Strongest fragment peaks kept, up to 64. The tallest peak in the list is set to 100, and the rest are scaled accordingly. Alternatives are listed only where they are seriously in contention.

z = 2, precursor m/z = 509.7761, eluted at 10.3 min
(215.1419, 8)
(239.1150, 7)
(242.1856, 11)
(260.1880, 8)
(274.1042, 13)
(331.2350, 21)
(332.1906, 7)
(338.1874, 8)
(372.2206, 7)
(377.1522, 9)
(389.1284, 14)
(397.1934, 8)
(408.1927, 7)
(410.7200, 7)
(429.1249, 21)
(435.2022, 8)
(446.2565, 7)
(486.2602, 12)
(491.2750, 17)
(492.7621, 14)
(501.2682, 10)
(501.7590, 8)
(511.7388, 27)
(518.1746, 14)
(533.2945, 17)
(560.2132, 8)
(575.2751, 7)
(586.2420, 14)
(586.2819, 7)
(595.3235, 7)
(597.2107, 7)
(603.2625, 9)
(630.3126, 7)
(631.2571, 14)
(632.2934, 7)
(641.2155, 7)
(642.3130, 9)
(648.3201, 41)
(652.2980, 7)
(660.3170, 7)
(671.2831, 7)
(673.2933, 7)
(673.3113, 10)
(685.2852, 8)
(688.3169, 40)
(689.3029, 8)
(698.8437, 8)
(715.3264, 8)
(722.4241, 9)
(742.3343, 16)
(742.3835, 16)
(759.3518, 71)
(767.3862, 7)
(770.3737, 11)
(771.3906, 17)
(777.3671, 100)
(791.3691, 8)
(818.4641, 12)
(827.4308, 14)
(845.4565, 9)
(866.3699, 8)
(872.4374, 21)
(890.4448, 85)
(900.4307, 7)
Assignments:
y3 +ALK 331.2350
y4 +D 446.2565
y5 +S 533.2945
y6 +D 648.3201
y7 +E 777.3671
y8 +L 890.4448
b2 +KL 242.1856
b4 +ED 486.2602
b6 +SD 688.3169
b7 +A 759.3518
b8 +L 872.4374
y6-H2O 630.3126
b6-NH3 671.2831
b7-NH3 742.3343
a6 660.3170
parent-NH3++ 501.2682
internal-SDA 274.1042
internal-DSDA 389.1284
Call: KLEDSDALK [99%]
Calculated monoisotopic mass: 1017.5342 Da; Mass error: +3.3 ppm; Neutral mass: 1017.538 Da; Order not shown by the fragments: none

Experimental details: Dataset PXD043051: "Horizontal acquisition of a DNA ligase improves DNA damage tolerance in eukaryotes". The material is from Adineta vaga. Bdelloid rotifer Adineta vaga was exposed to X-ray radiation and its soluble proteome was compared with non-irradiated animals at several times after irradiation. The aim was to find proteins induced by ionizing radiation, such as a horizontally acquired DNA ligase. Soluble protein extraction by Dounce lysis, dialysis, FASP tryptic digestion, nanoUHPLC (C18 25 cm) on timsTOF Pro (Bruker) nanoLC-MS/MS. Proteins were cut into peptides with trypsin. Instrument: timsTOF Pro.